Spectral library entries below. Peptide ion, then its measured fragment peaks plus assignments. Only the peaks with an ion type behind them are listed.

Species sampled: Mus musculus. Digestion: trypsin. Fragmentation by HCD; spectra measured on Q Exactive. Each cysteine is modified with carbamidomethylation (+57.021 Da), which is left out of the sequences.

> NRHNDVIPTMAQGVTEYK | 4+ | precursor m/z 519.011
849.4329 999 <b(7)>; 696.3574 660 <y(6)>; 425.2212 620 <b(7)++>
515.2659 611 <b(9)-H2O++>; 368.6787 556 <b(6)++>; 319.1437 523 <b(5)++>
736.3516 434 <b(6)>; 147.1131 363 <y(1)>; 524.2717 341 <b(9)++>
540.2681 327 <y(4)>; 185.1654 320 <int VI-CO>; 807.3932 286 <y(7)-NH3>
310.1764 281 <y(2)>; 201.1238 268 <int VT>; 387.1879 223 <int GVTE>
473.7478 170 <b(8)++>; 181.0973 169 <int PT-H2O>; 824.4184 160 <y(7)>
637.2817 155 <b(5)>; 895.4508 150 <y(8)>; 213.1602 127 <int VI>
580.7869 126 <b(10)-H2O++>; 171.1134 125 <int PT-CO>; 199.1080 123 <int PT>
183.1133 120 <int VT-H2O>
Match confidence: 0.99

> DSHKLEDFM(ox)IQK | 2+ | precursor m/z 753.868
721.8690 999 <precursor-CH4SO++>; 1039.5098 506 <y(8)>; 340.1253 373 <b(3)>
696.3557 359 <y(11)++>; 110.0717 353 <imm H>; 147.1130 311 <y(1)>
468.2226 304 <b(4)>; 129.1025 282 <y(1)-H2O>; 744.8604 277 <precursor-H2O++>
581.3054 263 <b(5)>; 1167.5966 255 <y(9)>; 652.8413 238 <y(10)++>
926.4330 230 <y(7)>; 975.5178 215 <y(8)-CH4SO>; 258.1465 210 <y(2)-NH3>
322.1170 186 <b(3)-H2O>; 130.0868 161 <y(1)-NH3>; 825.3747 160 <b(7)>
266.1624 157 <int HK>; 620.8409 155 <y(10)-CH4SO++>; 682.3604 154 <y(5)>
275.1723 145 <y(2)>; 797.3929 144 <y(6)>; 1103.6088 88 <y(9)-CH4SO>
560.2476 84 <b(9)++>; 710.3479 83 <b(6)>; 388.2557 77 <y(3)>
257.1612 72 <y(2)-H2O>; 862.4290 64 <y(7)-CH4SO>; 584.3144 59 <y(9)++>
Match confidence: 0.99

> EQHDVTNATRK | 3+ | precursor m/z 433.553
427.5503 999 <precursor-H2O+++>; 589.3427 924 <y(5)>; 475.2998 906 <y(4)>
492.1845 735 <b(4)-H2O>; 521.2768 729 <y(9)++>; 404.2628 611 <y(3)>
591.2534 546 <b(5)-H2O>; 110.0718 531 <imm H>; 572.3167 518 <y(5)-NH3>
346.6544 444 <b(6)-H2O++>; 253.0936 305 <int HD>; 510.1951 243 <b(4)>
690.3915 234 <y(6)>; 129.1026 225 <y(1)-H2O>; 240.0984 217 <b(2)-H2O>
102.0556 211 <a(1)>; 238.1534 203 <y(4)++>; 609.2638 196 <b(5)>
147.1131 179 <y(1)>; 345.6993 175 <y(6)++>; 347.8532 173 <y(9)+++>
452.7467 156 <y(8)++>; 295.1752 155 <y(5)++>; 692.2982 151 <b(6)-H2O>
377.1572 141 <b(3)-H2O>
Match confidence: 0.99

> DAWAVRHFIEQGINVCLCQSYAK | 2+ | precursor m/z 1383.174
1374.6646 999 <precursor-NH3++>; 1325.6708 560 <y(22)++>; 1310.1262 373 <b(22)++>
1374.1667 355 <precursor-H2O++>; 1523.7804 294 <b(13)>; 1029.4568 244 <y(8)>
1736.8777 234 <b(15)>; 1242.5593 221 <y(10)>; 1225.6003 193 <b(10)>
756.3367 189 <y(6)>; 1096.5743 185 <b(9)>; 1274.5936 178 <b(21)++>
1669.7577 162 <y(14)>; 869.4214 160 <y(7)>; 1149.5537 156 <b(19)++>
983.4880 152 <b(8)>; 468.2455 151 <y(4)>; 1353.6826 150 <b(11)>
1197.1110 141 <y(20)++>; 1265.5941 134 <b(21)-H2O++>; 699.3588 79 <b(6)>
1355.6375 77 <y(11)>; 1412.6707 76 <y(12)>; 1540.7554 73 <y(13)>
2010.0231 72 <b(17)>; 1193.0730 70 <b(20)++>
Match confidence: 0.99